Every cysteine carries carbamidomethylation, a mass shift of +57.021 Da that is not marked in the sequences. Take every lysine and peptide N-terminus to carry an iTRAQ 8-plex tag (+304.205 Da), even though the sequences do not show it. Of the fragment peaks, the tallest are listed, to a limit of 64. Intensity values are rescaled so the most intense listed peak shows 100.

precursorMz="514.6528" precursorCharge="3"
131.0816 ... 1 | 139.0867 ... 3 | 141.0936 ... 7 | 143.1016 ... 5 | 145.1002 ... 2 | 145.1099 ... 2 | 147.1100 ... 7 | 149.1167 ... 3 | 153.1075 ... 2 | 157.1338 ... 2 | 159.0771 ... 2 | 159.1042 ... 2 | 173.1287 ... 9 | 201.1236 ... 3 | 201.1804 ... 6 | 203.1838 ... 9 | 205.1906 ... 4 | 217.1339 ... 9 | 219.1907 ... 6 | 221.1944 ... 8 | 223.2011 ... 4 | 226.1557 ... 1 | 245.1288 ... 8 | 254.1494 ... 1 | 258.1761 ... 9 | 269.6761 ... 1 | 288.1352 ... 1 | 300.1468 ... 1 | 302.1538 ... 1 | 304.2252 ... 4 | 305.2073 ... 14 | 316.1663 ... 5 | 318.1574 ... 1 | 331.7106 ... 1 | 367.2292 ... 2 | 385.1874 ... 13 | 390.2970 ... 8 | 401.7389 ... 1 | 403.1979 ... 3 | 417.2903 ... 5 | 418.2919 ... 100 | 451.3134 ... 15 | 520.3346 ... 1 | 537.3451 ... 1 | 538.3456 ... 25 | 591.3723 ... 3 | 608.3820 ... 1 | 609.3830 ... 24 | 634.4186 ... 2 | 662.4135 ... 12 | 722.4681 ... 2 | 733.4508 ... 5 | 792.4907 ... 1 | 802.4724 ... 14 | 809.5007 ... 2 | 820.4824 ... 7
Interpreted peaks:
451.3134 → y1 +K
538.3456 → y2 +S
269.6761 → y2++
609.3830 → y3 +A
722.4681 → y4 +I
809.5007 → y5 +S
418.2919 → b1 +I
662.4135 → b3 +PF
733.4508 → b4 +A
820.4824 → b5 +S
520.3346 → y2-H2O
591.3723 → y3-H2O
802.4724 → b5-H2O
390.2970 → a1
634.4186 → a3
792.4907 → a5
131.0816 → internal-AS-CO
159.0771 → internal-AS
173.1287 → internal-SI-CO
201.1236 → internal-SI
217.1339 → internal-PF-CO
245.1288 → internal-PF
403.1979 → internal-PFAS
First choice: IPFASIASK (0.99)
Molecular formula: C58[13C]14H120N16[15N]2O18 | Calculated monoisotopic mass: 1540.9438 Da | Intensity explained: 65% | Residues whose order the peaks leave open: P2-F3

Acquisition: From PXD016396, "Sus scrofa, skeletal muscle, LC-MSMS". The sample analysed here came from Sus scrofa domesticus. Sample conditions: run type: fraction series; strain: Duroc x Landrace x Large White crossbred; material: longissimus dorsi skeletal muscle; multiplexed diets: control (1.31% lysine), lysine deficiency (0.83% lysine), lysine rescue, pooled reference; fraction: 10. Protease: trypsin. The instrument was Orbitrap Fusion, and the fragmentation method was HCD.